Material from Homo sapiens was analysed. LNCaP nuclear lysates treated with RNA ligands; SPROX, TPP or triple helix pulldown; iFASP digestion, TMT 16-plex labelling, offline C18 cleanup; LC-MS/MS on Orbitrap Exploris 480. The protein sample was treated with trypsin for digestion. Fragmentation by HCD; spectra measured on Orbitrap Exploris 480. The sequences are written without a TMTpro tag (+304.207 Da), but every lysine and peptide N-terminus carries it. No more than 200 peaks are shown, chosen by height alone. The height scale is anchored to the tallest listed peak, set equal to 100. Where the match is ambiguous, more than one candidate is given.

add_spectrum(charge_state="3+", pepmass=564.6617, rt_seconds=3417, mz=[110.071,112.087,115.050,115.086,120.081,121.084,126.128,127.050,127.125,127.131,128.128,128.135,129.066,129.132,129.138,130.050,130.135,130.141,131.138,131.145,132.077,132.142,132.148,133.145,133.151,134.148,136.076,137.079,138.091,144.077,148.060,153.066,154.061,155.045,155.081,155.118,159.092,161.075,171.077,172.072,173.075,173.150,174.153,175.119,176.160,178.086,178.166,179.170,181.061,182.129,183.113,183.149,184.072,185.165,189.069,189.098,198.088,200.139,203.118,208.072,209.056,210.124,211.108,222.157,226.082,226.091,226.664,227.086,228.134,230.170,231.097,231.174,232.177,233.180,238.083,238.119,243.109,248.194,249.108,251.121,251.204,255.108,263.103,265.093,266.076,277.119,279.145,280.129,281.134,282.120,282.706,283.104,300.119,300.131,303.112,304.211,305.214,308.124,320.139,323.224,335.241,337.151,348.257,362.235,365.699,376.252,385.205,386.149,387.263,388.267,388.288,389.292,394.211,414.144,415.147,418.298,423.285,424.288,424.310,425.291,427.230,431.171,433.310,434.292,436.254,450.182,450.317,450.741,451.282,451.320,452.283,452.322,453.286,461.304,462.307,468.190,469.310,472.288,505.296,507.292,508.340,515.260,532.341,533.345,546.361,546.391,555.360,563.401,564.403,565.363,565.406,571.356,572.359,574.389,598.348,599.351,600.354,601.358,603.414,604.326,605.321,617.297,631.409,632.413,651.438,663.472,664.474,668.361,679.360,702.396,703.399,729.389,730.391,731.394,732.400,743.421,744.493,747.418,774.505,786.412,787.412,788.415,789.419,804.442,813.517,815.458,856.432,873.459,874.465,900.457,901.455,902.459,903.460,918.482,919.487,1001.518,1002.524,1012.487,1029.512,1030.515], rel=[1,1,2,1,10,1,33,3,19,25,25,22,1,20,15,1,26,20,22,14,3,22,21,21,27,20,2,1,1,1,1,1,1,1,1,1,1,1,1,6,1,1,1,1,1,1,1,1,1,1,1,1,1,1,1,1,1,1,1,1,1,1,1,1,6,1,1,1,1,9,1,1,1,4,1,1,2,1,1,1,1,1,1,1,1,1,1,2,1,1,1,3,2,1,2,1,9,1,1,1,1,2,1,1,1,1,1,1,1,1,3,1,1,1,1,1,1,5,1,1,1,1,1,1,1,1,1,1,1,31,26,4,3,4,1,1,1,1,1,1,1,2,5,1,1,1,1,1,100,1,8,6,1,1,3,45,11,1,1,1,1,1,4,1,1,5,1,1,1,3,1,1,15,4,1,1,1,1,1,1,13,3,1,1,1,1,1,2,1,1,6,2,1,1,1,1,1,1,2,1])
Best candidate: FFMGNQVLK (99%)
Calculated mass: 1690.9726 Da
Explained intensity: 72%
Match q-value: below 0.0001
Protein's organism: Homo sapiens
Precursor neutral mass: 1690.963 Da
Residues the ladder does not order: none
Fragment annotation:
m/z 451.32: y(1)
m/z 282.71: y(2)²⁺
m/z 663.47: y(3)
m/z 452.28: b(1)
m/z 599.35: b(2)
m/z 730.39: b(3)
m/z 787.41: b(4)
m/z 901.46: b(5)
m/z 1029.51: b(6)
m/z 433.31: y(1)-H2O
m/z 434.29: y(1)-NH3
m/z 546.39: y(2)-H2O
m/z 774.51: y(4)-NH3
m/z 1012.49: b(6)-NH3
m/z 424.29: a(1)
m/z 571.36: a(2)
m/z 702.40: a(3)
m/z 873.46: a(5)
m/z 1001.52: a(6)
m/z 144.08: GN-CO internal
m/z 161.08: MG-CO internal
m/z 172.07: GN internal
m/z 189.07: MG internal
m/z 200.14: QV-CO internal
m/z 228.13: QV internal
m/z 243.11: NQ internal
m/z 300.13: GNQ internal
m/z 303.11: MGN internal
m/z 431.17: MGNQ internal
m/z 450.18: FMGN internal
m/z 120.08: F immonium
m/z 305.21: intact tag
m/z 126.13: tag reporter
m/z 127.13: tag reporter
m/z 127.13: tag reporter
m/z 128.13: tag reporter
m/z 128.14: tag reporter
m/z 129.13: tag reporter
m/z 129.14: tag reporter
m/z 130.14: tag reporter
m/z 130.14: tag reporter
m/z 131.14: tag reporter
m/z 131.15: tag reporter
m/z 132.14: tag reporter
m/z 132.15: tag reporter
m/z 133.15: tag reporter
m/z 133.15: tag reporter
m/z 134.15: tag reporter
m/z 121.08: F immonium+i
m/z 173.08: GN internal+i
m/z 425.29: a(1)+i
m/z 452.32: y(1)+i
m/z 453.29: b(1)+i
m/z 572.36: a(2)+i
m/z 600.35: b(2)+i
m/z 601.36: b(2)+2i
m/z 664.47: y(3)+i
m/z 703.40: a(3)+i
m/z 731.39: b(3)+i
m/z 732.40: b(3)+2i
m/z 788.42: b(4)+i
m/z 789.42: b(4)+2i
m/z 874.47: a(5)+i
m/z 902.46: b(5)+i
m/z 903.46: b(5)+2i
m/z 1002.52: a(6)+i
m/z 1030.52: b(6)+i